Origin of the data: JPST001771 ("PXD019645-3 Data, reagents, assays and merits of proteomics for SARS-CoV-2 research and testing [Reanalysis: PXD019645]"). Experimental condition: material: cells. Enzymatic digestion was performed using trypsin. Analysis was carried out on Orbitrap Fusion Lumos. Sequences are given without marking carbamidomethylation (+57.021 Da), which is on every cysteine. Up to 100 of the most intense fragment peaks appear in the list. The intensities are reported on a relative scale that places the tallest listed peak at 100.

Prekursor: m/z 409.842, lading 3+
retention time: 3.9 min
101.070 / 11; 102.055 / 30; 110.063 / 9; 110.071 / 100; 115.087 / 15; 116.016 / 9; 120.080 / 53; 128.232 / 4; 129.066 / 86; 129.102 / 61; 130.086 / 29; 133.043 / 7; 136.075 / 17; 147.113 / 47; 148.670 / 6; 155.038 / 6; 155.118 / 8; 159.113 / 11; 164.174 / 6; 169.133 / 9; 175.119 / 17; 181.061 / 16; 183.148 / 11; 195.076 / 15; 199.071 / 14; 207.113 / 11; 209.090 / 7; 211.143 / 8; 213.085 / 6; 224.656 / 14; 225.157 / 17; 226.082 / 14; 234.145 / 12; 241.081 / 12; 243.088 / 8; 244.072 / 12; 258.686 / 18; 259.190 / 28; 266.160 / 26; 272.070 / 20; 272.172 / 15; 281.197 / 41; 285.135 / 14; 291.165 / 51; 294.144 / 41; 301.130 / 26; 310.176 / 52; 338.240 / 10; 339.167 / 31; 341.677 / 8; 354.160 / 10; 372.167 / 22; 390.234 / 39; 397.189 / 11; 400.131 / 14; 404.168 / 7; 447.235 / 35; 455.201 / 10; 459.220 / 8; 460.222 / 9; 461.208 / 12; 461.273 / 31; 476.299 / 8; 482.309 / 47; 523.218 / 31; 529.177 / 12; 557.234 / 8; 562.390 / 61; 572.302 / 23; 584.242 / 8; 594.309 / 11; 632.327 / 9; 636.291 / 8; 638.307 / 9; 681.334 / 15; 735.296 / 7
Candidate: QCEESFHYK (confidence 99%)
Modifications: only the fixed ones
Monoisotopic mass: 1226.5026 Da
Bond coverage: 4 of 8
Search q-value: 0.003
Precursor neutral mass: 1226.504 Da
Residues whose order the peaks leave open: Q1-E4, S5-F6
Peaks accounted for: 110.071 = imm H | 129.102 = y1-H2O | 120.080 = imm F | 310.176 = y2 | 147.113 = y1 | 447.235 = y3 | 102.055 = imm E | 130.086 = y1-NH3 | 372.167 = SFH internal | 272.070 = b2-NH3 | 136.075 = imm Y | 681.334 = y5 | 400.131 = b3-H2O | 461.208 = y7-H2O++ | 101.070 = a1 | 404.168 = precursor-NH3+++ | 133.043 = imm C(cam)